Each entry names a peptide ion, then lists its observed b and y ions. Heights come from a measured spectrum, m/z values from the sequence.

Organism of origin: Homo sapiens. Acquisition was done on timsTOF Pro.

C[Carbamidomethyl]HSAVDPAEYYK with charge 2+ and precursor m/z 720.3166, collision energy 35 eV
[298.0968:15] b(2)
[310.1761:36] y(2)
[385.1289:15] b(3)
[456.1660:26] b(4)
[473.2395:24] y(3)
[555.2344:32] b(5)
[602.2820:15] y(4)
[670.2614:27] b(6)
[673.3192:12] y(5)
[767.3141:12] b(7)
[770.3719:100] y(6)
[838.3512:14] b(8)
[885.3989:41] y(7)
[967.3938:23] b(9)
[984.4673:22] y(8)
[1055.5044:20] y(9)
[1130.4572:15] b(10)
[1142.5364:53] y(10)
[1279.5953:8] y(11)
[1293.5205:9] b(11)

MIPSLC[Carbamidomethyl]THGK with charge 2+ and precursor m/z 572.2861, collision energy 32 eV
[204.1343:16] y(2)
[341.1932:11] y(3)
[429.2166:11] b(4)
[442.2408:12] y(4)
[602.2715:31] y(5)
[702.3314:6] b(6)
[715.3556:24] y(6)
[802.3876:70] y(7)
[803.3790:29] b(7)
[899.4404:100] y(8)
[1012.5244:14] y(9)

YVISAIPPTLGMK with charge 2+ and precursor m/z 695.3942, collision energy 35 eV
[263.1390:42] b(2)
[534.2922:23] b(5)
[549.3065:42] y(5)
[646.3593:19] y(6)
[743.4120:100] y(7)
[744.4291:57] b(7)
[856.4961:14] y(8)
[927.5332:26] y(9)
[942.5295:17] b(9)
[1014.5652:33] y(10)
[1127.6493:34] y(11)
[1243.6755:3] b(12)

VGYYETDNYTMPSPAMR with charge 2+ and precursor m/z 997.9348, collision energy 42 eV
[320.1605:41] b(3)
[474.2493:78] y(4)
[483.2238:55] b(4)
[612.2664:33] b(5)
[658.3341:100] y(6)
[713.3141:36] b(6)
[789.3746:42] y(7)
[828.3410:40] b(7)
[890.4222:16] y(8)
[942.3840:27] b(8)
[1105.4473:54] b(9)
[1167.5286:45] y(10)
[1206.4950:69] b(10)
[1337.5354:27] b(11)
[1383.6031:23] y(12)

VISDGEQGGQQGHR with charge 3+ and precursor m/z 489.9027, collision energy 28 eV
[312.1779:32] y(2)
[369.1993:57] y(3)
[497.2579:63] y(4)
[527.2447:100] y(10)^2
[584.7581:71] y(11)^2
[601.2828:48] b(6)
[625.3165:79] y(5)
[628.2742:86] y(12)^2
[682.3380:77] y(6)
[739.3594:79] y(7)
[867.4180:20] y(8)
[996.4606:45] y(9)